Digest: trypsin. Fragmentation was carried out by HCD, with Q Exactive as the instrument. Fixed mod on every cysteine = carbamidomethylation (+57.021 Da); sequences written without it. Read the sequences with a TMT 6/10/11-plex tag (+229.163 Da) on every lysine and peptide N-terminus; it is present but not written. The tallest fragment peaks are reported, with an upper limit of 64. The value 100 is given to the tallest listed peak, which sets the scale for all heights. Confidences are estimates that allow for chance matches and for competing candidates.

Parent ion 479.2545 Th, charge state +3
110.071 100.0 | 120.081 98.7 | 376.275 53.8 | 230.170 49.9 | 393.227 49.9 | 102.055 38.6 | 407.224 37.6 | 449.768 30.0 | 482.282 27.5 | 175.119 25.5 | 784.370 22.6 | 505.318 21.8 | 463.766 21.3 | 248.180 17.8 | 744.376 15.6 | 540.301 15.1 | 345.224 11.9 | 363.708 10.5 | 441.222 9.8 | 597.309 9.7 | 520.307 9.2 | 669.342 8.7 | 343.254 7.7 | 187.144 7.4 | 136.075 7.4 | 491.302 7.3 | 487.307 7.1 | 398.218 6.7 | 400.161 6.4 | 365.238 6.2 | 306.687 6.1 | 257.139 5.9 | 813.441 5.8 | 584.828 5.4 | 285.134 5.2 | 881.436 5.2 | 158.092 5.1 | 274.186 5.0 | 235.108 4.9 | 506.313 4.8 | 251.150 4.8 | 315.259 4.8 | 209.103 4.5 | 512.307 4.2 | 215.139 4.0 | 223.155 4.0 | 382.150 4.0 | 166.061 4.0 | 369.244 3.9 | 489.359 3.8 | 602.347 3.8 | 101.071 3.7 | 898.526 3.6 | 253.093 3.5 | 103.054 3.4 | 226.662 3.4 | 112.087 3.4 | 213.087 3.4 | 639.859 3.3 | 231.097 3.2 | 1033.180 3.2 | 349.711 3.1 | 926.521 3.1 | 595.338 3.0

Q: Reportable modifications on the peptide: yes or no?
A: No.

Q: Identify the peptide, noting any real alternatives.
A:
  YFEDFEK 0.99

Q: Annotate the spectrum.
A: 120.081 is F immonium, 376.275 is y1, 230.170 is tag ion, 102.055 is E immonium, 784.370 is b4, 505.318 is y2, 540.301 is b2, 669.342 is b3, 136.075 is Y immonium, 487.307 is y2-H2O, 365.238 is a1, 512.307 is a2

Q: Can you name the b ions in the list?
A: b2, b3 and b4.

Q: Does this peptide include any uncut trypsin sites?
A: None were missed.

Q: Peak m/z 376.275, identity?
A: m/z 376.275 is due to y1, that is, the last residue (K), charge 1+.

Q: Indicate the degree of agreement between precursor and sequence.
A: The m/z calculates to 479.2552, so the error is -1.4 ppm.